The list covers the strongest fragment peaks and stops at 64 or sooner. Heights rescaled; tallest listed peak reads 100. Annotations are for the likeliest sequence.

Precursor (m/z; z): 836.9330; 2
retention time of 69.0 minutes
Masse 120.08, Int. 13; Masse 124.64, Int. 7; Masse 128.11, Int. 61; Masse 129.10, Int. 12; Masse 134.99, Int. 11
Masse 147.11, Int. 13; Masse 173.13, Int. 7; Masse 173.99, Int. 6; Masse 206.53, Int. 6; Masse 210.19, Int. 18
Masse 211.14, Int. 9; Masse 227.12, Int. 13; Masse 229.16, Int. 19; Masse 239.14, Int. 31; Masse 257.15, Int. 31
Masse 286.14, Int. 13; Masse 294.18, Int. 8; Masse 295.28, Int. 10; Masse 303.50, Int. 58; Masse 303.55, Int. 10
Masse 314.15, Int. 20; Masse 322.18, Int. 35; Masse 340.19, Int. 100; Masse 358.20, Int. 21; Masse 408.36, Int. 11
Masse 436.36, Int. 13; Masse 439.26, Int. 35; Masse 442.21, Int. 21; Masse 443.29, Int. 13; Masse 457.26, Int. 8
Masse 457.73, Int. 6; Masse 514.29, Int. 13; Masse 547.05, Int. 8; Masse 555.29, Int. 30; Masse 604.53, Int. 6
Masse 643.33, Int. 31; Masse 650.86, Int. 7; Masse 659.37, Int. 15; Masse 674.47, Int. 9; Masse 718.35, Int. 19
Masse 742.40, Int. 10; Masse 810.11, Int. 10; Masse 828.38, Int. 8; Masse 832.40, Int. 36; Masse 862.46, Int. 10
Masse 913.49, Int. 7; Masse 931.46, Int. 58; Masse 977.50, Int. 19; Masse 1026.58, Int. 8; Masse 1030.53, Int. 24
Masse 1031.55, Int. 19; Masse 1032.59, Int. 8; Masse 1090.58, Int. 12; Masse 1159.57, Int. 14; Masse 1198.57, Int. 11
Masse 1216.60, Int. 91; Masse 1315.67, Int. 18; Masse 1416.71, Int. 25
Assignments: 128.11 (a1); 227.12 (y2); 229.16 (a2); 239.14 (b2-18); 257.15 (b2); 286.14 (internal VGE); 314.15 (y3); 340.19 (b3-18); 358.20 (b3); 439.26 (b4-18); 442.21 (y4); 457.26 (b4); 457.73 (y8-17^2); 514.29 (b5); 555.29 (y5); 643.33 (b6); 718.35 (y6); 742.40 (b7); 832.40 (y7); 931.46 (y8); 1030.53 (y9); 1159.57 (y10); 1216.60 (y11); 1315.67 (y12); 1416.71 (y13)
Call: [+42.0106]-ITTVGEVVNYIQSHA [90%]
Mods: acetylation on the N-terminus; Elemental formula: C74H117N19O25; Theoretical neutral mass: 1671.8468 Da; Mass error: +2.8 ppm; Share of listed intensity explained: 64%; Bond coverage: 12 of 14; Source protein: Acyl carrier protein (acpP, A0ABT6TKB6); Order taken from the database: I1-T2, H14-A15

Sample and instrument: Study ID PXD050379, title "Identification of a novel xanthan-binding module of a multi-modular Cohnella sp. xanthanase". Sample species: Cohnella sp. Sample conditions: strain: 56 VKM B-36720; genome: JAZDQE000000000; material: culture supernatant (secretome); extract: in-gel tryptic digest. Proteins were proteolysed with trypsin. The instrument in this experiment was Q Exactive HF; ions were fragmented by HCD.